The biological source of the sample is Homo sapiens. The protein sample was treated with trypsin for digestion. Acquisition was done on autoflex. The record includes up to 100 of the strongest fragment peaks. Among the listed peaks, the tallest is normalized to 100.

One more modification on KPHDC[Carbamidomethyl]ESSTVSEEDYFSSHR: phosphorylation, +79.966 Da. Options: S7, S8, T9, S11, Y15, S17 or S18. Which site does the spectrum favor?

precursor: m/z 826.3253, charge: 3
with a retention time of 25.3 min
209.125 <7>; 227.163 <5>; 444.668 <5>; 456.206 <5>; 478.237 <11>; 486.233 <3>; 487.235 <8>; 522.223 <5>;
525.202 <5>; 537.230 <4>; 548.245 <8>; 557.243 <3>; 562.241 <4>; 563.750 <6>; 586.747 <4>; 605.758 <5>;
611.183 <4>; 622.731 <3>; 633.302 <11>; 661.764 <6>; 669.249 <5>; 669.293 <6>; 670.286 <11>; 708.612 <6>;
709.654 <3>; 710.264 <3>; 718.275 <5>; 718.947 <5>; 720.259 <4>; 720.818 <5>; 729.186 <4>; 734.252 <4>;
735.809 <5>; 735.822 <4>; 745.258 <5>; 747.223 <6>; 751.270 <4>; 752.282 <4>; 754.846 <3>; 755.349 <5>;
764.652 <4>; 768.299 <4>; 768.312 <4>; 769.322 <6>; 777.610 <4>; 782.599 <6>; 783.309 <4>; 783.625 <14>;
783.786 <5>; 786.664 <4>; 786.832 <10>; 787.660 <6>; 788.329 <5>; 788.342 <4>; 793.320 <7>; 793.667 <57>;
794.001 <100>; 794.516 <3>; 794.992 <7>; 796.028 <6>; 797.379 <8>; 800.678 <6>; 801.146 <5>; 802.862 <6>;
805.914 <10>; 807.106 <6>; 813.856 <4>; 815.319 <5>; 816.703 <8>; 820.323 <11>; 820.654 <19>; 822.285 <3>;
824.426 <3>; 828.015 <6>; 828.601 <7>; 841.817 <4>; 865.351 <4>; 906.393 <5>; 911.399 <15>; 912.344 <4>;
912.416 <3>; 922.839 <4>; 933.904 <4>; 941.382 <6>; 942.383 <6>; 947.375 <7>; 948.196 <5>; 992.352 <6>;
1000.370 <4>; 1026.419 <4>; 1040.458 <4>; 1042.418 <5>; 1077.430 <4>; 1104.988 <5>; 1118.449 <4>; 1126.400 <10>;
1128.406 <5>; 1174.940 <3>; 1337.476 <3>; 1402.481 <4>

Position of the modification: S11. Written out: KPHDC[Carbamidomethyl]ESSTVS[Phospho]EEDYFSSHR. Ion evidence (y11(2+) at 718.275 and b9 at 1042.418) fits S11, not T9. ion(s): y11(2+) at 718.275, b8 at 941.382 and b9 at 1042.418 | fits: S11 | does not fit: S8. Modification at S11 explains y11(2+) at 718.275, b8 at 941.382 and b9 at 1042.418; modification at S7 does not.

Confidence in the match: 95%
Annotated peaks: {"209.13": "b2-17", "456.21": "y7(2+)", "478.24": "b4", "486.23": "y4", "562.24": "b10-18(2+)", "605.76": "b11-98(2+)", "633.30": "y5", "669.29": "y11-98(2+)", "670.29": "b12-98(2+)", "710.26": "b12-18(2+)", "718.28": "y11(2+)", "783.63": "y19(3+)", "783.79": "b13(2+)", "793.67": "precursor-98(3+)", "794.00": "precursor-98(3+)+i", "820.32": "precursor-18(3+)", "820.65": "precursor-17(3+)", "911.40": "y7", "922.84": "b15(2+)", "941.38": "b8", "942.38": "b8+i", "947.38": "b16-98(2+)", "1000.37": "y16(2+)", "1040.46": "y8", "1042.42": "b9", "1077.43": "y18-98(2+)", "1126.40": "y18(2+)", "1174.94": "y19(2+)"}